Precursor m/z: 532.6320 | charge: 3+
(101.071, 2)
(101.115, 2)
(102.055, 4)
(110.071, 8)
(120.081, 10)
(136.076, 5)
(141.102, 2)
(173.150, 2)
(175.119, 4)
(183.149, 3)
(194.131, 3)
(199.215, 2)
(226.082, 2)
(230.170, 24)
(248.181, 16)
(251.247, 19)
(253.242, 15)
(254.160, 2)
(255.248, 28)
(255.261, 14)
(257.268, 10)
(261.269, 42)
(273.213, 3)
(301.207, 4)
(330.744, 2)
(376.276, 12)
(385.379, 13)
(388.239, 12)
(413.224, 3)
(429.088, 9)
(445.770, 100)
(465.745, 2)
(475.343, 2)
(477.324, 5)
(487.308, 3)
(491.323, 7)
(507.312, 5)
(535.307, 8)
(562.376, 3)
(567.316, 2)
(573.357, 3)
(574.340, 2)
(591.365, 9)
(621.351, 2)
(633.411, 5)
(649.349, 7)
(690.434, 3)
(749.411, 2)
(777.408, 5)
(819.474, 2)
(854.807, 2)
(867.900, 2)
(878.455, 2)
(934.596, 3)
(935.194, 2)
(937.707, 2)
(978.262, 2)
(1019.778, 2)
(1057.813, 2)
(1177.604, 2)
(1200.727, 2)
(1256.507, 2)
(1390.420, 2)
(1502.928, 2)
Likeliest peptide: [+229.1629]-ASFNQEVNTK[+229.1629]
How sure: 99%
PTMs: a TMT 6/10/11-plex tag on the N-terminus and a TMT 6/10/11-plex tag on K10; Theoretical neutral mass: 1594.8721 Da; Precursor error: +1.3 ppm; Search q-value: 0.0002; Protein's organism: Cyprinodon variegatus; Neutral mass: 1594.874 Da
Peaks accounted for:
(101.071, 2) <Imm-Q>
(101.115, 2) <?>
(102.055, 4) <Imm-E>
(110.071, 8) <?>
(120.081, 10) <Imm-F>
(136.076, 5) <?>
(141.102, 2) <?>
(173.150, 2) <?>
(175.119, 4) <?>
(183.149, 3) <?>
(194.131, 3) <?>
(199.215, 2) <?>
(226.082, 2) <?>
(230.170, 24) <cleaved tag>
(248.181, 16) <?>
(251.247, 19) <?>
(253.242, 15) <?>
(254.160, 2) <?>
(255.248, 28) <?>
(255.261, 14) <?>
(257.268, 10) <?>
(261.269, 42) <?>
(273.213, 3) <a1>
(301.207, 4) <b1>
(330.744, 2) <?>
(376.276, 12) <y1>
(385.379, 13) <?>
(388.239, 12) <b2>
(413.224, 3) <?>
(429.088, 9) <?>
(445.770, 100) <?>
(465.745, 2) <?>
(475.343, 2) <?>
(477.324, 5) <y2>
(487.308, 3) <?>
(491.323, 7) <?>
(507.312, 5) <a3>
(535.307, 8) <b3>
(562.376, 3) <?>
(567.316, 2) <?>
(573.357, 3) <y3-H2O>
(574.340, 2) <y3-NH3>
(591.365, 9) <y3>
(621.351, 2) <a4>
(633.411, 5) <?>
(649.349, 7) <b4>
(690.434, 3) <y4>
(749.411, 2) <a5>
(777.408, 5) <b5>
(819.474, 2) <y5>
(854.807, 2) <?>
(867.900, 2) <?>
(878.455, 2) <?>
(934.596, 3) <?>
(935.194, 2) <?>
(937.707, 2) <?>
(978.262, 2) <?>
(1019.778, 2) <?>
(1057.813, 2) <?>
(1177.604, 2) <?>
(1200.727, 2) <?>
(1256.507, 2) <?>
(1390.420, 2) <?>
(1502.928, 2) <?>

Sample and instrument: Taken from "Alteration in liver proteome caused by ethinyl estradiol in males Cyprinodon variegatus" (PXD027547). The sample material stems from Cyprinodon variegatus. Sample details: run type: fraction series; material: liver; sex: male; TMT mix: 5 ethinyl estradiol 100 ng/L pools and 5 solvent control (DMSO) pools; time: 7 days exposure. Digestion: trypsin. The instrument used was LTQ Orbitrap Elite.